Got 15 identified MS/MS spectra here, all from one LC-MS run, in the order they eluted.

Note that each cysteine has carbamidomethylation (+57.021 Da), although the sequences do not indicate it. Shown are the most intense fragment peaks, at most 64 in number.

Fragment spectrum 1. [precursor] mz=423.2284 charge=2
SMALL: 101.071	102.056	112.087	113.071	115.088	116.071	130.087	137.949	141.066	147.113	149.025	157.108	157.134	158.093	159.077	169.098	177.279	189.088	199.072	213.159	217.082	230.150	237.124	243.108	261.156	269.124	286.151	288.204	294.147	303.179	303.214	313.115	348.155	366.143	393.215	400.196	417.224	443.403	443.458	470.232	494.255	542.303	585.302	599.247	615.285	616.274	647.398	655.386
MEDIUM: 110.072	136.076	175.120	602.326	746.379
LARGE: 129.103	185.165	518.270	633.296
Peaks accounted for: 175.120 y1; 303.179 y2; 417.224 y3; 518.270 y4; 633.296 y5; 746.379 y6; 213.159 b2; 157.108 y1-H2O; 158.093 y1-NH3; 286.151 y2-NH3; 400.196 y3-NH3; 615.285 y5-H2O; 616.274 y5-NH3; 185.165 a2; 189.088 int. DT-CO; 199.072 int. DT-H2O; 217.082 int. DT; 243.108 int. NQ; 101.071 Q immonium; 112.087 R-NH3 immonium
Sequences that fit:
#1 VIDTNQR (0.99)

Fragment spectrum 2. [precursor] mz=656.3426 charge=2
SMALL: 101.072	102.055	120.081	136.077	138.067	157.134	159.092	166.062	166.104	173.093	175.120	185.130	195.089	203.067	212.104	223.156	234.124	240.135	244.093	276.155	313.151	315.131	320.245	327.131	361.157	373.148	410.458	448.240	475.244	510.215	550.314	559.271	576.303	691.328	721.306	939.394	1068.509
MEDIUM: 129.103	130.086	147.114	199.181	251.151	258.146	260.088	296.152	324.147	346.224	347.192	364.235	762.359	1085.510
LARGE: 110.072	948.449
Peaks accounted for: 147.114 y1; 276.155 y2; 347.192 y3; 448.240 y4; 576.303 y5; 691.328 y6; 762.359 y7; 948.449 y8; 1085.510 y9; 364.235 b3; 550.314 b4; 129.103 y1-H2O; 130.086 y1-NH3; 258.146 y2-H2O; 559.271 y5-NH3; 346.224 b3-H2O; 199.181 a2; 173.093 int. TA; 223.156 int. LH-CO; 244.093 int. DQ; 251.151 int. LH; 296.152 int. HW-CO; 315.131 int. ADQ; 324.147 int. HW; 373.148 int. WAD; 101.072 Q immonium; 102.055 E immonium; 110.072 H immonium; 159.092 W immonium
Sequences that fit:
#1 LLHWADQTAEK (0.99)

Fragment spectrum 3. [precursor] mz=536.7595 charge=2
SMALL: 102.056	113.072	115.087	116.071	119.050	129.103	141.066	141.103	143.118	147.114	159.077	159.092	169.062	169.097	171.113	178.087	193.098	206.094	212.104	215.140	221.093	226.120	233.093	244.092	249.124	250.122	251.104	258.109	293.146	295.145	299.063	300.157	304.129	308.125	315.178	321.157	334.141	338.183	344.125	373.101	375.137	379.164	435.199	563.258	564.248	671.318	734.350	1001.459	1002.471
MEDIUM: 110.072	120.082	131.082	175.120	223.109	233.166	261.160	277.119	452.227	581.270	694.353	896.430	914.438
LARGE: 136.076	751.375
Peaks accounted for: 175.120 y1; 338.183 y2; 452.227 y3; 581.270 y4; 694.353 y5; 751.375 y6; 914.438 y7; 159.077 b2; 379.164 b4; 321.157 y2-NH3; 435.199 y3-NH3; 563.258 y4-H2O; 564.248 y4-NH3; 734.350 y6-NH3; 896.430 y7-H2O; 141.066 b2-H2O; 304.129 b3-H2O; 131.082 a2; 143.118 int. GI-CO; 171.113 int. GI; 193.098 int. YG-CO; 221.093 int. YG; 223.109 int. SY-CO; 233.093 int. SY-H2O; 244.092 int. EN; 251.104 int. SY; 300.157 int. GIE; 308.125 int. SYG; 102.056 E immonium; 136.076 Y immonium
Sequences that fit:
#1 ASYGIENYR (0.99)

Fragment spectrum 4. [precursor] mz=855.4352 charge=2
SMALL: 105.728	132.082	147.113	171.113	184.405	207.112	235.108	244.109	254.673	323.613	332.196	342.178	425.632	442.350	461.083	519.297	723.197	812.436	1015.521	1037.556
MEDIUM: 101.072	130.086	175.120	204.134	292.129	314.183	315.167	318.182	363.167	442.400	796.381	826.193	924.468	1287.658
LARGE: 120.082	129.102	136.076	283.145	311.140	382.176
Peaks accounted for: 147.113 y1; 204.134 y2; 332.196 y3; 796.381 y7; 924.468 y8; 1037.556 y9; 311.140 b2; 382.176 b3; 129.102 y1-H2O; 130.086 y1-NH3; 314.183 y3-H2O; 315.167 y3-NH3; 283.145 a2; 207.112 int. AY-CO; 235.108 int. AY; 292.129 int. YQ; 363.167 int. AYQ; 101.072 Q immonium; 120.082 F immonium; 136.076 Y immonium
Sequences that fit:
#1 YFAYQLKYDSVQGK (0.99)

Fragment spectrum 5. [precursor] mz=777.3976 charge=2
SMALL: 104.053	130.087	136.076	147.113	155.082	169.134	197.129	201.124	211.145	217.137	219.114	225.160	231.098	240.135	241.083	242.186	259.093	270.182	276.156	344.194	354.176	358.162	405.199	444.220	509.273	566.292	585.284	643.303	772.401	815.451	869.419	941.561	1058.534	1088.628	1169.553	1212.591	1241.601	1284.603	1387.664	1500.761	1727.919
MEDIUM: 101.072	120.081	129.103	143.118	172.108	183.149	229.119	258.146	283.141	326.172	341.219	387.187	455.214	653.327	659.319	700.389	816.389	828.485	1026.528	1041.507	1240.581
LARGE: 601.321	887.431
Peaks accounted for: 147.113 y1; 509.273 y4; 566.292 y5; 653.327 y6; 816.389 y7; 1026.528 y9; 1284.603 y11; 270.182 b3; 129.103 y1-H2O; 130.087 y1-NH3; 344.194 y3-H2O; 143.118 a2; 242.186 a3; 358.162 int. VEE; 455.214 int. VEEP; 101.072 Q immonium; 120.081 F immonium; 136.076 Y immonium
Sequences that fit:
#1 GIVEEPIYSGFQSK (0.99)
Likely co-fragmented peptide: MIREEIDPGQAFIKVPVEEK, 3+, precursor 776.75. Ions: 276.156 y2; 405.199 y3; 601.321 y5; 659.319 b5; 700.389 y6; 772.401 b6; 828.485 y7; 887.431 b7; 1041.507 b9; 1387.664 b12; 1500.761 b13; 1727.919 b15

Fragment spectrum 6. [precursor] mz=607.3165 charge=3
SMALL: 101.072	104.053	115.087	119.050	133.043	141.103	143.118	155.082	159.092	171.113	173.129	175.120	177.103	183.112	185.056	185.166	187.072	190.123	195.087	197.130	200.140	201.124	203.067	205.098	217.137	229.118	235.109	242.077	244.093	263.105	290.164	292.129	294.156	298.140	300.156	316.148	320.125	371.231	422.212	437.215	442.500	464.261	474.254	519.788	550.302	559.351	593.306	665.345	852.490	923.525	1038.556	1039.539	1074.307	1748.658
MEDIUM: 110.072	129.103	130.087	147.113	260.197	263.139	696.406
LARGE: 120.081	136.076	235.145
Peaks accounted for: 147.113 y1; 260.197 y2; 559.351 y5; 696.406 y6; 852.490 y8; 923.525 y9; 1038.556 y10; 519.788 y10++; 665.345 y13++; 263.139 b2; 129.103 y1-H2O; 130.087 y1-NH3; 371.231 y3-H2O; 235.145 a2; 143.118 int. GI-CO; 171.113 int. GI; 177.103 int. GF-CO; 185.056 int. DS-H2O; 187.072 int. DA; 195.087 int. HG; 201.124 int. LD-CO; 203.067 int. DS; 205.098 int. GF; 229.118 int. LD; 235.109 int. FD-CO; 244.093 int. DAG; 263.105 int. FD; 292.129 int. SGF; 294.156 int. GVH; 298.140 int. LDS-H2O; 300.156 int. GIE; 316.148 int. LDS; 320.125 int. GFD; 437.215 int. HGIE; 110.072 H immonium; 120.081 F immonium; 136.076 Y immonium
Sequences that fit:
#1 YVLDSGFDAGVHGIEIK (0.99)

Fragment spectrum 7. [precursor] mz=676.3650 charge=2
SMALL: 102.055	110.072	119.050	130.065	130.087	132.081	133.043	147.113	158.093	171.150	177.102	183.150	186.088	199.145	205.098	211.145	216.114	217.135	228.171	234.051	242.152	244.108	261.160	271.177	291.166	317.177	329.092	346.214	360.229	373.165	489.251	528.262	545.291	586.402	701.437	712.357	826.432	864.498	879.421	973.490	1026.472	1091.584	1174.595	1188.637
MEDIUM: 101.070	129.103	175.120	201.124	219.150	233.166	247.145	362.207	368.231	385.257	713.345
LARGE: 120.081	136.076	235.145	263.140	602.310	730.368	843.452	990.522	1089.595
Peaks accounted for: 175.120 y1; 385.257 y3; 545.291 y4; 602.310 y5; 730.368 y6; 843.452 y7; 990.522 y8; 1089.595 y9; 263.140 b2; 362.207 b3; 158.093 y1-NH3; 271.177 y2-NH3; 368.231 y3-NH3; 528.262 y4-NH3; 713.345 y6-NH3; 826.432 y7-NH3; 973.490 y8-NH3; 235.145 a2; 171.150 int. VV-CO; 183.150 int. PL-CO; 186.088 int. QG; 199.145 int. VV; 211.145 int. PL; 219.150 int. VF-CO; 233.166 int. FL-CO; 242.152 int. LQ; 247.145 int. VF; 261.160 int. FL; 346.214 int. VVF; 360.229 int. VFL; 101.070 Q immonium; 120.081 F immonium; 133.043 C(cam) immonium; 136.076 Y immonium
Sequences that fit:
#1 YVVFLQGCPLR (0.99)

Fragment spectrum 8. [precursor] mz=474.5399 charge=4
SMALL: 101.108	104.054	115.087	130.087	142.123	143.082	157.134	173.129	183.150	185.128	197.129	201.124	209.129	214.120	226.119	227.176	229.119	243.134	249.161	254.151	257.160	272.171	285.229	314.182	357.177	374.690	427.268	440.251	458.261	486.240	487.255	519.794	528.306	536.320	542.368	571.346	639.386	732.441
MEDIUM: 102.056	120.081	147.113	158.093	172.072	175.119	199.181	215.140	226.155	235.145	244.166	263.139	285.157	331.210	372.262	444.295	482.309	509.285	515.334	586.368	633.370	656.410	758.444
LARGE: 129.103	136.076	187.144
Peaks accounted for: 147.113 y1; 244.166 y2; 372.262 y3; 542.368 y5; 656.410 y6; 458.261 b4; 528.306 b9++; 129.103 y1-H2O; 130.087 y1-NH3; 226.155 y2-H2O; 639.386 y6-NH3; 440.251 b4-H2O; 519.794 b9-NH3++; 101.108 a1; 102.056 E immonium
Sequences that fit:
#1 KTLDKLIENAINGIKPK (0.90)
Likely co-fragmented peptide: VYIGTMTAAALGVR, 3+, precursor 474.93. Ions: 175.119 y1; 263.139 b2; 331.210 y3; 444.295 y4; 515.334 y5; 586.368 y6

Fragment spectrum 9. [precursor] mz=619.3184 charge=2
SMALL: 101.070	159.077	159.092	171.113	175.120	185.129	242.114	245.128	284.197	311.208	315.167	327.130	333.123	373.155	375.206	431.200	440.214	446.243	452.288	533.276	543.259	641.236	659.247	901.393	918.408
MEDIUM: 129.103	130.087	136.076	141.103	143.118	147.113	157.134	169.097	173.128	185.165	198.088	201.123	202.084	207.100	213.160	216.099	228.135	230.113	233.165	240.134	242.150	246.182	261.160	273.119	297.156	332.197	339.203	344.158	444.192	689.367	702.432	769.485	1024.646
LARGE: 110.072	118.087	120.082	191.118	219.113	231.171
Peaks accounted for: 118.087 y1; 231.171 y2; 219.113 b2; 332.197 b3; 446.243 b4; 533.276 b5; 213.160 y2-H2O; 284.197 y3-H2O; 918.408 b9-H2O; 191.118 a2; 230.113 int. TGA; 242.150 int. GAL; 273.119 int. NTG; 297.156 int. LNS-H2O; 315.167 int. LNS; 333.123 int. NSM; 344.158 int. NTGA; 375.206 int. FLN; 120.082 F immonium
Sequences that fit:
#1 AFLNSMNTGALV (0.99)

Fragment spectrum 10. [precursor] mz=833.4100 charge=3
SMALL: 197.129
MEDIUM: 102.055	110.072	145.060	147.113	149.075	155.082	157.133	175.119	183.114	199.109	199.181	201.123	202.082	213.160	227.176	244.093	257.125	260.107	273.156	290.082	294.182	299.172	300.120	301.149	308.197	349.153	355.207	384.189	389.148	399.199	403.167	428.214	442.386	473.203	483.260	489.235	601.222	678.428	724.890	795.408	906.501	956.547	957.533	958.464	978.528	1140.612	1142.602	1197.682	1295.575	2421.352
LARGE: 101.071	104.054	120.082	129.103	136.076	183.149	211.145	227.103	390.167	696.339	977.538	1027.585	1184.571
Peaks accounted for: 147.113 y1; 294.182 y2; 696.339 y5; 795.408 y6; 958.464 y7; 1184.571 y9; 145.060 b2; 202.082 b3; 301.149 b4; 129.103 y1-H2O; 384.189 b5-H2O; 483.260 b6-H2O; 273.156 a4; 244.093 int. GGE; 389.148 int. VCE; 390.167 int. PEY; 403.167 int. CEL; 489.235 int. PEYV; 101.071 Q immonium; 102.055 E immonium; 104.054 M immonium; 120.082 F immonium; 136.076 Y immonium
Sequences that fit:
#1 SGGVTVTGGEPLMQPEYVCELFK (0.90)
Likely co-fragmented peptide: GAAIDVFDMEPPIPSDYPLLHAK, 3+, precursor 832.76. Ions: 355.207 y3; 428.214 b5; 678.428 y6; 1140.612 y10

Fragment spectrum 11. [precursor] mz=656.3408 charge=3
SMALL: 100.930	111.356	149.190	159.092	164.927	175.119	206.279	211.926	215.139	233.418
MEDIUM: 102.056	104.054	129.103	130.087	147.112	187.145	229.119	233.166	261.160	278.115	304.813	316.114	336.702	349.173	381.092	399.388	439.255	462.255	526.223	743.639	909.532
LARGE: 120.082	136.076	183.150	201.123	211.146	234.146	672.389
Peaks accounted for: 147.112 y1; 234.146 y2; 349.173 y3; 462.255 y4; 672.389 y6; 336.702 y6++; 261.160 b2; 129.103 y1-H2O; 130.087 y1-NH3; 233.166 a2; 183.150 int. IP-CO; 187.145 int. TL-CO; 201.123 int. LD-CO; 211.146 int. IP; 215.139 int. TL; 229.119 int. LD; 278.115 int. NY; 316.114 int. DAE; 439.255 int. DIPL; 102.056 E immonium; 120.082 F immonium; 136.076 Y immonium
Sequences that fit:
#1 LFNYTLDAEDIPLLDSK (0.90)

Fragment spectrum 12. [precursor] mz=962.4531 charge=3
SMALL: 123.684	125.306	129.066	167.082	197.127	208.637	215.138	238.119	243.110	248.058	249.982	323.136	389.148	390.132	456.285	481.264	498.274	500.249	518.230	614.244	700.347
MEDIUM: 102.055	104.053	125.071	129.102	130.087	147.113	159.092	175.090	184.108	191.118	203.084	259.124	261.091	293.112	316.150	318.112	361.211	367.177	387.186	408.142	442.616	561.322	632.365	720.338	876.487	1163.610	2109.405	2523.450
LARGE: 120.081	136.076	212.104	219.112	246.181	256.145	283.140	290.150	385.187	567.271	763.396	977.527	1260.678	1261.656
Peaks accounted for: 147.113 y1; 246.181 y2; 361.211 y3; 561.322 y5; 632.365 y6; 763.396 y7; 876.487 y8; 977.527 y9; 1163.610 y10; 1260.678 y11; 219.112 b2; 290.150 b3; 720.338 b7; 129.102 y1-H2O; 130.087 y1-NH3; 456.285 y4-H2O; 191.118 a2; 175.090 int. AM-CO; 184.108 int. PN-CO; 197.127 int. TI-H2O; 203.084 int. AM; 212.104 int. PN; 215.138 int. TI; 261.091 int. ME; 283.140 int. PNA; 293.112 int. YE; 316.150 int. SID; 318.112 int. MEG; 367.177 int. PWT-H2O; 385.187 int. PWT; 387.186 int. ASID; 389.148 int. AMEG; 390.132 int. YED-H2O; 408.142 int. YED; 498.274 int. PWTI; 700.347 int. PWTIMA; 102.055 E immonium; 104.053 M immonium; 120.081 F immonium; 136.076 Y immonium; 159.092 W immonium
Sequences that fit:
#1 FAAMEGLYEDSEPNAPWTIMASIDVK (0.99)

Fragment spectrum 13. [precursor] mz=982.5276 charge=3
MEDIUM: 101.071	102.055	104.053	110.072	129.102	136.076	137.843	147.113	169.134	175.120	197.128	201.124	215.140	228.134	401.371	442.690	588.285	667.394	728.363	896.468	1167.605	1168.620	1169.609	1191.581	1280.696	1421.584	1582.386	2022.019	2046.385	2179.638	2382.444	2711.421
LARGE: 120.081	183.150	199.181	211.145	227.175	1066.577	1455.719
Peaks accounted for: 175.120 y1; 667.394 y5; 896.468 y7; 1066.577 y9; 1167.605 y10; 1280.696 y11; 227.175 b2; 1455.719 b14; 728.363 b14++; 2022.019 y18-H2O; 199.181 a2; 183.150 int. PI-CO; 197.128 int. IT-H2O; 201.124 int. IS; 211.145 int. PI; 215.140 int. IT; 228.134 int. IN; 102.055 E immonium; 110.072 H immonium; 120.081 F immonium
Sequences that fit:
#1 ILVGGISHESNSFNPIITGINDFVVFR (0.90)

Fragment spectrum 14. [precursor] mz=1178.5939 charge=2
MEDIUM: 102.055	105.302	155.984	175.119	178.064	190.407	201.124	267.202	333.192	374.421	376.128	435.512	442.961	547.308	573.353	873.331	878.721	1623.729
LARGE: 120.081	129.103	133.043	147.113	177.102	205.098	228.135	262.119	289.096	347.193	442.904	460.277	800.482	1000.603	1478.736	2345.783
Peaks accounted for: 147.113 y1; 347.193 y3; 460.277 y4; 800.482 y7; 1000.603 y9; 205.098 b2; 262.119 b3; 129.103 y1-H2O; 177.102 a2; 201.124 int. SL; 228.135 int. LN; 289.096 int. CQ; 376.128 int. CQS; 102.055 E immonium; 120.081 F immonium; 133.043 C(cam) immonium
Sequences that fit:
#1 GFGVCQSCFAIESLLNILAEK (0.90)

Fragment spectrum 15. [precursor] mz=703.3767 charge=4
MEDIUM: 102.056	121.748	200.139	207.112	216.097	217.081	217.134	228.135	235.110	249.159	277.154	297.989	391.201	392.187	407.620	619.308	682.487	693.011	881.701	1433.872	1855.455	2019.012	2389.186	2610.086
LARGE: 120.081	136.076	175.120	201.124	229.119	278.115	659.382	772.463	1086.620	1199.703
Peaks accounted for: 175.120 y1; 659.382 y6; 772.463 y7; 1086.620 y10; 1199.703 y11; 229.119 b2; 392.187 b3; 619.308 b5; 200.139 y3-NH3++; 201.124 a2; 216.097 int. SQ; 217.081 int. SE; 228.135 int. IN; 249.159 int. YI-CO; 277.154 int. YI; 278.115 int. YN; 102.056 E immonium; 120.081 F immonium; 136.076 Y immonium
Sequences that fit:
#1 VEYINPFSEAAYNILSQVLGGEIKR (0.90)

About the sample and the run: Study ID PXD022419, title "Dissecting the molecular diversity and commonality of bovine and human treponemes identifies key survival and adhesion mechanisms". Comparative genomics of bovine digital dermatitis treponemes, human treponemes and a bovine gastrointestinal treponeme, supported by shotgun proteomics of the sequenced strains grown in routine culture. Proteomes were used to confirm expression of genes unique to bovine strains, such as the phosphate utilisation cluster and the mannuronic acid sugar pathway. Experimental condition: material: cell pellet. For digestion, trypsin was used. Tandem mass spectra were obtained on Q Exactive.